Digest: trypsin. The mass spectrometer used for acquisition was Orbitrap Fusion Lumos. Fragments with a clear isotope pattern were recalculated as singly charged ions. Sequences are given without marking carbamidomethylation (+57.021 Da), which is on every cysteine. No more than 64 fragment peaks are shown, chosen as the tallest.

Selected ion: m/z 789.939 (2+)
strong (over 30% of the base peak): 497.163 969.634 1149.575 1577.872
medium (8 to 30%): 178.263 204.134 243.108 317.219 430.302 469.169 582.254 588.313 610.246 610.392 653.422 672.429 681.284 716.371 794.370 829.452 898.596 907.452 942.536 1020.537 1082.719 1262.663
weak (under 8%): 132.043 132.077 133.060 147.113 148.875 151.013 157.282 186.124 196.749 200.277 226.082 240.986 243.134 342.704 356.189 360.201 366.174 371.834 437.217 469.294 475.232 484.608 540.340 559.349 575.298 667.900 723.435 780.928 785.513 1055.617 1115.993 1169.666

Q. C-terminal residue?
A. The residue is lysine (K).

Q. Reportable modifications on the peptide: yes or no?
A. No, none.

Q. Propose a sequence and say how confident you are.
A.
#1 DEDHIALIIELLGK | 99%

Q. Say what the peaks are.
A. {"969.63": "y(9)", "497.16": "b(4)", "1149.58": "b(10)", "907.45": "b(8)", "204.13": "y(2)", "794.37": "b(7)", "681.28": "b(6)", "1020.54": "b(9)", "610.25": "b(5)", "469.17": "a(4)", "1262.66": "b(11)", "1082.72": "y(10)", "317.22": "y(3)", "610.39": "y(11)++", "582.25": "a(5)", "672.43": "y(6)", "430.30": "y(4)", "898.60": "y(8)", "785.51": "y(7)", "147.11": "y(1)", "186.12": "y(2)-H2O", "780.93": "prec-H2O++", "559.35": "y(5)", "243.13": "internal IE", "575.30": "b(10)++", "667.90": "y(12)++", "366.17": "internal DHI", "437.22": "internal DHIA"}